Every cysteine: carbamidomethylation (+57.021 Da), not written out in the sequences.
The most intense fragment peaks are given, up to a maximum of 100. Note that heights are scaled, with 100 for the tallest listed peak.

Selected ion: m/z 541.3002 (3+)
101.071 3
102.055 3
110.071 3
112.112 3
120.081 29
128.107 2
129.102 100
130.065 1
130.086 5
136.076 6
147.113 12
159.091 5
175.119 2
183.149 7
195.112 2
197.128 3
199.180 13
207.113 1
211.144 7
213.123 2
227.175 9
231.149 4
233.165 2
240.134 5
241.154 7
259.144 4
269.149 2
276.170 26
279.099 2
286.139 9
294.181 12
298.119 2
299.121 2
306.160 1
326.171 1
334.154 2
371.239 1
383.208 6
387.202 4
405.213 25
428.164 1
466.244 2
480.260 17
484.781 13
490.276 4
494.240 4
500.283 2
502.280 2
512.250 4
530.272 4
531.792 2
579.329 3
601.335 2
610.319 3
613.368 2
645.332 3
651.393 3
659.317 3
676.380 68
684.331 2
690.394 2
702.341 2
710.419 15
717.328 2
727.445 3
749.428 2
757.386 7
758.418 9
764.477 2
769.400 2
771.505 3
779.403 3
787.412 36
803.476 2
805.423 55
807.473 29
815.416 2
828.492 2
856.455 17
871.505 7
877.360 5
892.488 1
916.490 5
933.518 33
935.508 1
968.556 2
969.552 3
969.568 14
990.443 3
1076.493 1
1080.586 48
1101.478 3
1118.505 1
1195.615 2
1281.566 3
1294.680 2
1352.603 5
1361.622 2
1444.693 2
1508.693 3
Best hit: TTGNLSQLPPLEVPR
Assignment confidence: probable, 90%
Alternatives: n/a
PTMs: none; Calculated mass: 1620.8835 Da; Error: -2.9 ppm; Bond coverage: 7 of 14; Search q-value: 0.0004; Source protein: Harpin binding protein 1 (HBP1, E0X584); Neutral mass: 1620.879 Da; Stretches of unproven order: T1-Q7, V13-P14
Assigned peaks:
  175.119 y1
  371.239 y3
  500.283 y4
  613.368 y5
  710.419 y6
  807.473 y7
  702.341 b7
  684.331 b7-H2O
  101.071 immonium Q
  102.055 immonium E

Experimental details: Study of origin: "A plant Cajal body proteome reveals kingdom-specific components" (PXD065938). Organism of origin: Nicotiana benthamiana. Formaldehyde-fixed leaves; FANS then FAPS of CoilinA-GFP particles, ultracentrifugation; or TurboID biotin labelling with streptavidin enrichment. SDS-PAGE in-gel digestion, C18 StageTips; nanoLC-MS/MS on Exploris 480 (top20 HCD) or Q Exactive HF (top7). Proteolysis: trypsin. Peaks come from MaxQuant's processed lists, in which most multiply charged fragments are given as 1+.